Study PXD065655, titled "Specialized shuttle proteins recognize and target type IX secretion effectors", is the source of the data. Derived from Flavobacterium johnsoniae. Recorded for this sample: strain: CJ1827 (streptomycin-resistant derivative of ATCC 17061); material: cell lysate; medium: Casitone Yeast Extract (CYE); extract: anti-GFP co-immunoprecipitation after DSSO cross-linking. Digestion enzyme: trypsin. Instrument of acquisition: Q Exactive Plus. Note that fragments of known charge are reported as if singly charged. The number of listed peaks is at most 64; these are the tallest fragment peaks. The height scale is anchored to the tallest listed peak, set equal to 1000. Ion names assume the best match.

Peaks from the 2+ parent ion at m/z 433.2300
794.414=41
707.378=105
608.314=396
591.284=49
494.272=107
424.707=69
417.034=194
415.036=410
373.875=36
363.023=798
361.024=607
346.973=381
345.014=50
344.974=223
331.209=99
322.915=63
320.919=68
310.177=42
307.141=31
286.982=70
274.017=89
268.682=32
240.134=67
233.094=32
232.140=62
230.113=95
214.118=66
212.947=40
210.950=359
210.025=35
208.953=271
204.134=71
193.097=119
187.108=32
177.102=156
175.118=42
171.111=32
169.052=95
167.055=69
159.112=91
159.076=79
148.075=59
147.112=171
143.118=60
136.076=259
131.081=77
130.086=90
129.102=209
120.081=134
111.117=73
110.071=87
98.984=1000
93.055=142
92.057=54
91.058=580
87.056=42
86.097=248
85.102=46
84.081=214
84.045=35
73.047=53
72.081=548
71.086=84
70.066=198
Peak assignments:
175.118  y1
232.140  y2
331.209  y3
494.272  y4
608.314  y5
707.378  y6
794.414  y7
159.076  b2
591.284  y5-17
240.134  b3-18
131.081  a2
72.081  immonium V
87.056  immonium N
136.076  immonium Y
Proposed sequence: ASVNYVGR (0.99)
PTMs: none | Molecular formula: C37H60N12O12 | Explained intensity: 19% | Precursor neutral mass: 864.445 Da | Order taken from the database: none